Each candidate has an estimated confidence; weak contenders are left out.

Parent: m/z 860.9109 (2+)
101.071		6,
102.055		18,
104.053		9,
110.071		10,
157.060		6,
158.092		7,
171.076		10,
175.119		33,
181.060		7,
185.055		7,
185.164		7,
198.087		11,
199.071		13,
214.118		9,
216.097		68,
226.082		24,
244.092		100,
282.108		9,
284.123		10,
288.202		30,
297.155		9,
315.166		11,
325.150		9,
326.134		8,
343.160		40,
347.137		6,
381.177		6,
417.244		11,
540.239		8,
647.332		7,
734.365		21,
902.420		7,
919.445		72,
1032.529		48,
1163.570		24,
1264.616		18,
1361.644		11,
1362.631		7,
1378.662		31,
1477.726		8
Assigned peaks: 175.119: y1 | 288.202: y2 | 417.244: y3 | 647.332: y5 | 734.365: y6 | 919.445: y8 | 1032.529: y9 | 1163.570: y10 | 1264.616: y11 | 1378.662: y12 | 1477.726: y13 | 244.092: b2 | 343.160: b3 | 158.092: y1-NH3 | 902.420: y8-NH3 | 1361.644: y12-NH3 | 226.082: b2-H2O | 325.150: b3-H2O | 326.134: b3-NH3 | 540.239: b5-H2O | 216.097: a2 | 315.166: a3 | 214.118: int(VN) | 347.137: int(NTM) | 101.071: Imm-Q | 102.055: Imm-E | 104.053: Imm-M
Top hit: NEVNTMLGQSTEELR (0.99)
Calculated monoisotopic mass: 1719.8098 Da
Precursor error: -1.5 ppm
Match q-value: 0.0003
Observed mass: 1719.807 Da
Residues whose order the peaks leave open: N1-E2, G8-Q9, T11-E12

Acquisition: Source species: Rattus norvegicus. Sample conditions: method: nanoLC-MS/MS, data-dependent acquisition, label-free. Digestion enzyme: trypsin.